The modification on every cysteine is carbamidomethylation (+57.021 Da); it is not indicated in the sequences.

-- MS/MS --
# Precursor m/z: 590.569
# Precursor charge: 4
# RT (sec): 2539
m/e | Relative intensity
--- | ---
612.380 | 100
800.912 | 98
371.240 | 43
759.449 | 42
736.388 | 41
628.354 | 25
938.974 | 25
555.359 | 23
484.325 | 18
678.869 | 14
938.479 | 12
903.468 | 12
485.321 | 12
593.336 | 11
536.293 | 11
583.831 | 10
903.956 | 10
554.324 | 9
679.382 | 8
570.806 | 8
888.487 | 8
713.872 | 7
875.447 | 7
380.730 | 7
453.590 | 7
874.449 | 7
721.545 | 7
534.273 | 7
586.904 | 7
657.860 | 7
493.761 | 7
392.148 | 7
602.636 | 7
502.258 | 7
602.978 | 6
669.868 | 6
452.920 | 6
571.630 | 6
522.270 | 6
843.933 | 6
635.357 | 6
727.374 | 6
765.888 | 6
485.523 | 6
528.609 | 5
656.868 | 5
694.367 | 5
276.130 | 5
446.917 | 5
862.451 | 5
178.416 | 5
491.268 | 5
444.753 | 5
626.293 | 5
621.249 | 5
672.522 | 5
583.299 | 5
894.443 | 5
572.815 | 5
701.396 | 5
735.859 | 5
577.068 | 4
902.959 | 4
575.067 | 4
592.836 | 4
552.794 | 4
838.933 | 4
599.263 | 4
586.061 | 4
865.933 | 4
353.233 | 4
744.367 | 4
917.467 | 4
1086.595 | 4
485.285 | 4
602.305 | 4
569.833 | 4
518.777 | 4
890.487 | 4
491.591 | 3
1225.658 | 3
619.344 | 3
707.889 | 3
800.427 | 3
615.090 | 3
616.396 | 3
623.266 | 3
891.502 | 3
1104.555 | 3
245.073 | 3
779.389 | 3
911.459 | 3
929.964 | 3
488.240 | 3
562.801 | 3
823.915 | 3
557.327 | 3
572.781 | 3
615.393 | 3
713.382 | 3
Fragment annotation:
371.24,y3
392.15,int(DEF)
444.75,y8^2+
452.92,b13^3+
484.33,y4
485.32,int(SLKR)
491.27,b14^3+
502.26,y9^2+
534.27,b15^3+
536.29,b10^2+
552.79,y10^2+
555.36,y5
572.82,y21^4+
583.30,b16^3+
583.83,b11-18^2+
586.06,p-18^4+
592.84,b11^2+
602.31,b17^3+
602.64,b17^3+ iso1
612.38,y6
619.34,b12-18^2+
628.35,b12^2+
669.87,b13-18^2+
678.87,b13^2+
727.37,b14-18^2+
736.39,b14^2+
759.45,y7
800.43,b7
800.91,b15^2+
865.93,b16-17^2+
874.45,b16^2+
888.49,y8
894.44,b17-17^2+
902.96,b17^2+
929.96,b18-17^2+
938.48,b18^2+
938.97,b18^2+ iso1
1104.56,y10
Putative peptide: ASLKREDAISLATDEFGALPVR (99%)
Share of listed intensity explained: 66% | Bond coverage: 12 of 21 | Source protein: Major tail protein (19, Q9B0A2) | Residues: 149-170 | Neutral mass: 2358.247 Da | Order not fixed by the main ion series: S2-D7, A8-S10, P20-R22

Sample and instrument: Derived from Mycobacterium phage Bxb1. Highly purified mycobacteriophage Bxb1 particles were digested to identify the proteins associated with the phage particle. A single run of purified phage particles was analysed. Sample details: material: purified phage particles; extract: SDS lysate, S-trap tryptic digest. Digest: trypsin. The instrument in this experiment was timsTOF Pro 2.